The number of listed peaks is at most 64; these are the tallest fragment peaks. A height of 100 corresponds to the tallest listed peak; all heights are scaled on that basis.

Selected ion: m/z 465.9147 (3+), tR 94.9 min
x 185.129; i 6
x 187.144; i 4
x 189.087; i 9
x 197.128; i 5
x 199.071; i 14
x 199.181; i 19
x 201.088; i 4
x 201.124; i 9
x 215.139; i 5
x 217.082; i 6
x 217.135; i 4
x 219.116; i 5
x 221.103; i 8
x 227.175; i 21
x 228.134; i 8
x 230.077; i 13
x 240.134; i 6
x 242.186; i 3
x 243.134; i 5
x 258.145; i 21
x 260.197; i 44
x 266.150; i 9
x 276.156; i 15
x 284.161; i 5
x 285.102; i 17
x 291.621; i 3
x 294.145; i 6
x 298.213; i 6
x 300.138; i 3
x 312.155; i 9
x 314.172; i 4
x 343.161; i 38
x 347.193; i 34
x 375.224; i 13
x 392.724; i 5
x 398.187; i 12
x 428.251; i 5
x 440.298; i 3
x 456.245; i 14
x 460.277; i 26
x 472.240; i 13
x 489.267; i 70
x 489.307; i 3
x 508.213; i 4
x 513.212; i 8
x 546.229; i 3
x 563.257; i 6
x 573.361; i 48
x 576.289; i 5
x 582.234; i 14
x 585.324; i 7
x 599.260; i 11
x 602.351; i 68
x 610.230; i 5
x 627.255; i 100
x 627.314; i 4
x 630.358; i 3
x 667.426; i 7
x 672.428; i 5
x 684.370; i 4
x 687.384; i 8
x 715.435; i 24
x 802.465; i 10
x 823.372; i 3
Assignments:
276.156 y2
347.193 y3
460.277 y4
573.361 y5
672.428 y6
285.102 b2
398.187 b3
513.212 b4
627.255 b5
823.372 b7
258.145 y2-H2O
221.103 b2-CH4SO
563.257 b5-CH4SO
610.230 b5-NH3
599.260 a5
298.213 internal ILA
314.172 internal LAE
343.161 internal LDN
Sequence: M(+15.99)HLDNPVILAEK, confident, 99%
Modifications: oxidation on M1
Molecular formula: C61H102N16O19S
Mass error: -0.4 ppm
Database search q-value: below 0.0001
Protein match: Uncharacterized protein (CT1482, Q8KCE0)
Protein's organism: Chlorobaculum tepidum
Measured neutral mass: 1394.722 Da
Apparently also in the isolation window: ESLLNDIK (2+, m/z 466.26): b2 217.082, y2 260.197, y3 375.224, y4 489.267, y5 602.351, y6 715.435, y7 802.465

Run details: The sample was sourced from Chlorobaculum tepidum TLS. Protease for the digest: trypsin. Fragmentation used: HCD.